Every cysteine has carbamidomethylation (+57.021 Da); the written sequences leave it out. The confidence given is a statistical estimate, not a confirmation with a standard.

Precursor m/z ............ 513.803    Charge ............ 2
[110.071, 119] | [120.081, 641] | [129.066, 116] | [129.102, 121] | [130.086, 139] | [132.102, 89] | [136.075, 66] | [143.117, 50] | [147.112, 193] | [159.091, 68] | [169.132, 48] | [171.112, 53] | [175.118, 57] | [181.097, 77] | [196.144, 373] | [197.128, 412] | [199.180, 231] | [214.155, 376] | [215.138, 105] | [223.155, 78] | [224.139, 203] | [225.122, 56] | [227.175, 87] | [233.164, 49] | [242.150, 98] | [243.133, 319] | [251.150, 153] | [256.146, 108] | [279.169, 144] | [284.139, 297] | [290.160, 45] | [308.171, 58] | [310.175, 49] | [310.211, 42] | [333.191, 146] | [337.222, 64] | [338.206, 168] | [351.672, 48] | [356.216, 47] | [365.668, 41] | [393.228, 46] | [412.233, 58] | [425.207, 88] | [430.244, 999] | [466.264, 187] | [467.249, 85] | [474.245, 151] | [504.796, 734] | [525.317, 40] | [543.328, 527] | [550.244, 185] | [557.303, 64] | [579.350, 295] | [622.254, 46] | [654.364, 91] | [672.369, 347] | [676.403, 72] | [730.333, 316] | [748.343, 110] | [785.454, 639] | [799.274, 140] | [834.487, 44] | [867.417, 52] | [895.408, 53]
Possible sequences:
- QILELPWK | 99%
Chemical formula: C50H79N11O12
Backbone bonds with an ion: 6 of 7
Observed mass: 1025.591 Da
Residues the ladder does not order: Q1-I2
What each peak is: y_1 147.112 | y_2 333.191 | y_3 430.244 | y_4 543.328 | y_5 672.369 | y_6 785.454 | y_6++ 393.228 | b_2 242.150 | y_1-H2O 129.102 | y_1-NH3 130.086 | y_3-H2O 412.233 | y_4-H2O 525.317 | y_5-H2O 654.364 | b_2-H2O 224.139 | b_2-NH3 225.122 | b_3-H2O 337.222 | b_3-NH3 338.206 | b_4-H2O 466.264 | b_4-NH3 467.249 | b_5-H2O 579.350 | b_6-H2O 676.403 | a_2 214.155 | p-H2O++ 504.796 | IL-CO internal 199.180 | LE-CO internal 215.138 | IL internal 227.175 | LE internal 243.133 | PW-CO internal 256.146 | PW internal 284.139 | ILE internal 356.216 | imm. W 159.091

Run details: The origin of the sample is Homo sapiens. Frag. method: HCD.